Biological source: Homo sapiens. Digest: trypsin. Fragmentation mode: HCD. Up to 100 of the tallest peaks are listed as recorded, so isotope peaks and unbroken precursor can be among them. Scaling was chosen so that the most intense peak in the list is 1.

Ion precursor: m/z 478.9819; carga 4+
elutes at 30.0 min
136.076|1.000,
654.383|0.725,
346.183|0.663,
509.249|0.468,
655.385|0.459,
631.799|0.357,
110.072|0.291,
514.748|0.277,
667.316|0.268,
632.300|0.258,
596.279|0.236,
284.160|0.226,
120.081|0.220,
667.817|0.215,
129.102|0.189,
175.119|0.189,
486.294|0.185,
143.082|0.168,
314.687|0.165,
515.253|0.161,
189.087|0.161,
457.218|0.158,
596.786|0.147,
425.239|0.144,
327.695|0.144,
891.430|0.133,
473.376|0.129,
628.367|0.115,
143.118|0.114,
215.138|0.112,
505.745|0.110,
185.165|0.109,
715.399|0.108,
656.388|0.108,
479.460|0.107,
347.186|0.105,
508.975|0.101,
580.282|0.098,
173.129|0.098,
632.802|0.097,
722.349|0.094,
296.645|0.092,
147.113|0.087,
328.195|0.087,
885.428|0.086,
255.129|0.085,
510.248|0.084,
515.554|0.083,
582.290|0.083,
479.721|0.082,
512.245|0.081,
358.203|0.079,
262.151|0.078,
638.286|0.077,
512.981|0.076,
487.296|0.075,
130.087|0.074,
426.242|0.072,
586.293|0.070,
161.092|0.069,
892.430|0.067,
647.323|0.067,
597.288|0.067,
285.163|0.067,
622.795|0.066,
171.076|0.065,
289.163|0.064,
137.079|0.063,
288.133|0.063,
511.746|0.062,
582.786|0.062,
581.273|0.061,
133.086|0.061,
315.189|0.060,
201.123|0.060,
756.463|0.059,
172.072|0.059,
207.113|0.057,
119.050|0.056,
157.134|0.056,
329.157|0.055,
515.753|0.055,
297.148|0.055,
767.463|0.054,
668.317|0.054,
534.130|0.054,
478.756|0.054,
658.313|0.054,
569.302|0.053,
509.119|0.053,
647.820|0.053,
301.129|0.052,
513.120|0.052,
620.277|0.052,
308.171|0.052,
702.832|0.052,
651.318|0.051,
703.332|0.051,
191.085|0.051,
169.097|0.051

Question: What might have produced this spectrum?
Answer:
1) DRQGYTAVHYAAAYGNR [0.99]

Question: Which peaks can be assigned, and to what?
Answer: 136.076 imm(Y); 346.183 y3; 509.249 y4; 631.799 b11++; 110.072 imm(H); 514.748 b9++; 667.316 b12++; 632.300 b11++ iso1; 596.279 b10++; 667.817 b12++ iso1; 175.119 y1; 143.082 int(AA); 515.253 b9++ iso1; 457.218 b4; 596.786 b10++ iso1; 891.430 b8; 505.745 b9-H2O++; 347.186 y3 iso1; 580.282 y5; 632.802 b11++ iso2; 722.349 y7; 885.428 y8; 255.129 y4++; 510.248 y4 iso1; 892.430 b8 iso1; 647.323 y12++; 597.288 b10++ iso2; 622.795 b11-H2O++; 289.163 y2; 137.079 imm(Y) iso1; 511.746 y9++; 172.072 int(GN); 329.157 y3-NH3; 515.753 b9++ iso2; 668.317 b12++ iso2; 658.313 b12-H2O++; 647.820 y12++ iso1; 301.129 int(HY); 620.277 b5; 308.171 int(AVH); 702.832 b13++; 651.318 y6; 703.332 b13++ iso1

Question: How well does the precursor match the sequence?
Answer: The theoretical value, m/z 478.9817, yields a relative error of +0.5 ppm.

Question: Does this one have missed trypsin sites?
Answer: The number of missed sites is 1: after R2.

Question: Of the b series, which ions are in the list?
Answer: b4, b5, b8, b9, b10, b11, b12 and b13.

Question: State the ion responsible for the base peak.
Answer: Peak m/z 136.076 -> imm(Y): the immonium ion of tyrosine.